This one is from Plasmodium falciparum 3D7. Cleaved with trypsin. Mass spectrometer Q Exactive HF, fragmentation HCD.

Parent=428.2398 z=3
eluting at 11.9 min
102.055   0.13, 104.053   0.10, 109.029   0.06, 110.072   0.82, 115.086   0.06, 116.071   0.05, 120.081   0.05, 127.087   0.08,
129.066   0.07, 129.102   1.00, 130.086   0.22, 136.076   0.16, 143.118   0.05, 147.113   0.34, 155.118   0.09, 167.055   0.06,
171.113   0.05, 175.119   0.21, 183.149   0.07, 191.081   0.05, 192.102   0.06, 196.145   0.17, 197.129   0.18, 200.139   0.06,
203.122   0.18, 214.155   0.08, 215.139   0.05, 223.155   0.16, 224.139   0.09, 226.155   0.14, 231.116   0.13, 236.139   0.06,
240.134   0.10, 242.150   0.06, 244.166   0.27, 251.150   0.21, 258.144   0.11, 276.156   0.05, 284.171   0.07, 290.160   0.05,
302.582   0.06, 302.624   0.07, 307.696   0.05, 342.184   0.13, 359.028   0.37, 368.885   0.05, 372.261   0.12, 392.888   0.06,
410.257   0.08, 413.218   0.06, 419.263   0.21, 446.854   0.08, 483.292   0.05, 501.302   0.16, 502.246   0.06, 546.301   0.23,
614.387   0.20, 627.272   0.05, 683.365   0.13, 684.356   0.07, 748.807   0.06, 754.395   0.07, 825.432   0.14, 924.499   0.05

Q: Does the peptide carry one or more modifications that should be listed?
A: No.

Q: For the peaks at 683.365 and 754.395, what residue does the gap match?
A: Difference 71.030, in line with alanine (A) (residue mass 71.037).

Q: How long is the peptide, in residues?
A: A total of 12 residues.

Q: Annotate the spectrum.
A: y1 +R 175.119 | y5 546.301 | y6 +H 683.365 | y6++ 342.184 | y7 +A 754.395 | y8 +A 825.432 | y8++ 413.218 | y9 +V 924.499 | y4-H2O++ 236.139 | internal-VAA 242.150 | imm. M 104.053 | imm. H 110.072

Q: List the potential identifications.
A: {"KVMVAAHGNSLR": 0.99}

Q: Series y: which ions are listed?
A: y1, y5, y6, y7, y8 and y9.